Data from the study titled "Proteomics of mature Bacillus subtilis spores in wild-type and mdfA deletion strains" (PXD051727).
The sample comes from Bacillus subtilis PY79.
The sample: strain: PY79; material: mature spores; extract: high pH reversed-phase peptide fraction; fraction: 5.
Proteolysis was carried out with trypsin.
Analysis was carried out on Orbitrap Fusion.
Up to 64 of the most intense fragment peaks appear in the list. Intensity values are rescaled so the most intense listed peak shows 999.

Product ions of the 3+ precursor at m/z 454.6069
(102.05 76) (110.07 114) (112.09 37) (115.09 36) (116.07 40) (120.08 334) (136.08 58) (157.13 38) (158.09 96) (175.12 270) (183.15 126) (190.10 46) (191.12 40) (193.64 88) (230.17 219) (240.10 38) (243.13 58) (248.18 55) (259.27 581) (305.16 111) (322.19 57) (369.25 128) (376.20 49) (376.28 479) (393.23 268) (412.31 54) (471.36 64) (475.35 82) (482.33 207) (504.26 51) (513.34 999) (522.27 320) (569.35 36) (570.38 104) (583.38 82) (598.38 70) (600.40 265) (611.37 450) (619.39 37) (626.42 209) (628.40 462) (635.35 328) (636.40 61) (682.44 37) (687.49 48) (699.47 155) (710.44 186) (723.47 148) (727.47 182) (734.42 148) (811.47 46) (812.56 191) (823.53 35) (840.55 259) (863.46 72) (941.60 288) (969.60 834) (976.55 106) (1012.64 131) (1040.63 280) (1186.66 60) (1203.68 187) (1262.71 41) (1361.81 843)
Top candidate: (+229.16)-RLEVLEAFR
Assignment confidence: 0.99
Molecular formula: C59[13C]4H105N16[15N]O16; Monoisotopic mass: 1360.8030 Da; Mass error: -3.0 ppm; Share of listed intensity explained: 65%; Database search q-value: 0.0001; Neutral mass: 1360.799 Da; Order taken from the database: none
Peak identities: 175.12 (y1 +R), 322.19 (y2 +F), 393.23 (y3 +A), 522.27 (y4 +E), 635.35 (y5 +L), 734.42 (y6 +V), 863.46 (y7 +E), 976.55 (y8 +L), 193.64 (b1++ +(+229.16)-R), 628.40 (b3 +LE), 727.47 (b4 +V), 840.55 (b5 +L), 969.60 (b6 +E), 1040.63 (b7 +A), 158.09 (y1-NH3), 305.16 (y2-NH3), 376.20 (y3-NH3), 504.26 (y4-H2O), 482.33 (b2-NH3), 611.37 (b3-NH3), 710.44 (b4-NH3), 823.53 (b5-NH3), 471.36 (a2), 600.40 (a3), 699.47 (a4), 812.56 (a5), 941.60 (a6), 1012.64 (a7), 1361.81 (p), 243.13 (int LE), 102.05 (immonium E), 112.09 (immonium R-NH3), 120.08 (immonium F), 230.17 (tag ion)